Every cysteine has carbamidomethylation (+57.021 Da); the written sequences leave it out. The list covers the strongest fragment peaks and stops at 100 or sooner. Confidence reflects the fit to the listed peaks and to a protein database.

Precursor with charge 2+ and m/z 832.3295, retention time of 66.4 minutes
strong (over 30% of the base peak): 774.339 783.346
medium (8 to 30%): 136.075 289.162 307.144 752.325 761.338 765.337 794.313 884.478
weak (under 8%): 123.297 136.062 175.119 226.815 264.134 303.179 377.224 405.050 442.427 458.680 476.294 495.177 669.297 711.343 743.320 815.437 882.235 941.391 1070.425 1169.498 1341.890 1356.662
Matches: {"YTDDVEFSCEDAGR": "90%"}
Molecular formula: C68H98N18O29S | Theoretical neutral mass: 1662.6468 Da | Share of listed intensity explained: 14% | Cleavages seen: 6 of 13 | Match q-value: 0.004 | Protein: 2-isopropylmalate synthase (leuA, Q8X9Z8) | Position in protein: 132-145 | Neutral mass: 1662.644 Da | Termini: one end was not made by the enzyme | Stretches of unproven order: Y1-D4, S8-D11, A12-G13
Ion assignments: 175.119 = y1 | 303.179 = y3 | 794.313 = y7 | 941.391 = y8 | 1070.425 = y9 | 1169.498 = y10 | 495.177 = b4 | 136.075 = immonium Y

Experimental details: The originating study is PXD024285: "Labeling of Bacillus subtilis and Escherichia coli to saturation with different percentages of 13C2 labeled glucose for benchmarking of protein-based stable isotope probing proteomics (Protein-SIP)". The study covers Escherichia coli and Bacillus subtilis subsp. subtilis 6051-HGW. Conditions of this sample: strain: K12; material: cells; medium: M9 minimal medium with glucose; treatment: glucose-2-13C labeling; dose: 0% 13C2 glucose (natural abundance). The proteins underwent trypsin digestion. For these measurements the instrument was Q Exactive Plus and fragmentation was done by HCD.